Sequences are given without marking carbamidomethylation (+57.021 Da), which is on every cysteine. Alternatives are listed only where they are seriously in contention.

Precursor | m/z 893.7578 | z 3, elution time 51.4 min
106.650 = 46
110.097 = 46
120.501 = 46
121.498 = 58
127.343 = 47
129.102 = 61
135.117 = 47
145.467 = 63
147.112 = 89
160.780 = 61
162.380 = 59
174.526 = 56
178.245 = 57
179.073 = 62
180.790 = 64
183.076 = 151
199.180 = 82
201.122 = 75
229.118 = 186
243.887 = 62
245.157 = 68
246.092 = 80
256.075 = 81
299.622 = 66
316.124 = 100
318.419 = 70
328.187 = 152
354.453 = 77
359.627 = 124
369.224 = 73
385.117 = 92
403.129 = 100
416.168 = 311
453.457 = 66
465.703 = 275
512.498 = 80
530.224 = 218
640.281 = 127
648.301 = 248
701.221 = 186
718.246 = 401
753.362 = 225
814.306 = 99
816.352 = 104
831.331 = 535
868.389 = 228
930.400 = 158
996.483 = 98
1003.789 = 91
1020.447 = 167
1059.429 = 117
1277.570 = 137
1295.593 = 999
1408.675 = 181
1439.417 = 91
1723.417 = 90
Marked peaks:
129.102,y1-H2O
147.112,y1
201.122,internal-VE-CO
229.118,internal-VE
246.092,a2
256.075,b2-H2O
316.124,internal-SNN
328.187,internal-VEV
385.117,b3-H2O
403.129,b3
640.281,y5
648.301,y11(2+)
701.221,b6-NH3
718.246,b6
753.362,y6
814.306,b7-NH3
831.331,b7
868.389,y7
930.400,b8
996.483,y8
1295.593,y11
1408.675,y12
Interpretation: [+26.0157]-CSESNNIVEVIIPSDKDLCGFEK
P(correct): 0.85
Mods: an acetaldehyde adduct on the N-terminus | Intensity explained: 58% | Bond coverage: 11 of 22 | Protein's organism: Prevotella intermedia | Neutral mass: 2678.252 Da | Stretches of unproven order: C1-E3, S4-N6, E9-I11, P13-D15, C19-E22

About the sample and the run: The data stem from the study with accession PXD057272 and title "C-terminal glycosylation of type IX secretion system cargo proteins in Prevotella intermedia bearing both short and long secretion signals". The sample comes from Prevotella intermedia ATCC 25611 = DSM 20706. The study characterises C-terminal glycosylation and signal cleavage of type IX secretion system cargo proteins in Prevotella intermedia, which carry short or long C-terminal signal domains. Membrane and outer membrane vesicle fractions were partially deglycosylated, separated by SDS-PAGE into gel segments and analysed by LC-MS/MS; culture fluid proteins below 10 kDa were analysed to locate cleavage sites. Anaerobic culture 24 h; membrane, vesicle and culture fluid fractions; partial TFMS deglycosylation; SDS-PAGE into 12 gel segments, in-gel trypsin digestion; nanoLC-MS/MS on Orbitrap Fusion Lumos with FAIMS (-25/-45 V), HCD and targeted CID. Sample details: strain: ATCC 25611; medium: brain-heart infusion and tryptic soy broth with hemin, vitamin K and cysteine; time: 24 h growth. enzyme=trypsin. Spectra from Orbitrap Fusion Lumos.